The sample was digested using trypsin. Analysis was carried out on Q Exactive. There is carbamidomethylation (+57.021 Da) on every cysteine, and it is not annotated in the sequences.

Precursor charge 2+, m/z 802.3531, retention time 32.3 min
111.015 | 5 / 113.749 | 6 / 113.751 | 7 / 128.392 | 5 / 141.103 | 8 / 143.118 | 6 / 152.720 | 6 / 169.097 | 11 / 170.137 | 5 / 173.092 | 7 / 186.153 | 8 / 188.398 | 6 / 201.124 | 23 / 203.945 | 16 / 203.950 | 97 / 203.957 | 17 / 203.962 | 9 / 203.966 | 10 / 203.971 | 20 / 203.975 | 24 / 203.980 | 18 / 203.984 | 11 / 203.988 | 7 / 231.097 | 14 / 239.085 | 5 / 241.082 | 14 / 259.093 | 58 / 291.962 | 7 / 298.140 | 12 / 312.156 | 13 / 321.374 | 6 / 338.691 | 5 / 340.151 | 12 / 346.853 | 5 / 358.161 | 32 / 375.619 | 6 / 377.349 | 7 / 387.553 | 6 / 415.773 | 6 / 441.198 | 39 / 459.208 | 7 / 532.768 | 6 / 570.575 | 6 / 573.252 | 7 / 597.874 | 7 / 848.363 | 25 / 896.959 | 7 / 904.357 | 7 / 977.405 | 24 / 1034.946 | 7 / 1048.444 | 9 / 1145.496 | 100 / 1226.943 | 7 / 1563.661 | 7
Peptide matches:
1. EEVTPAEGGEEAEEK (high)
Formula: C65H102N16O31
Monoisotopic mass: 1602.6897 Da
Observed mass: 1602.692 Da
Order not fixed by the main ion series: G8-K15
Assignments: 141.10 = PA-28 internal, 169.10 = PA internal, 201.12 = VT internal, 231.10 = a2, 241.08 = b2-18, 259.09 = b2, 298.14 = PAE internal, 340.15 = b3-18, 358.16 = b3, 441.20 = b4-18, 459.21 = b4, 573.25 = y11^2, 848.36 = y8, 977.41 = y9, 1048.44 = y10, 1145.50 = y11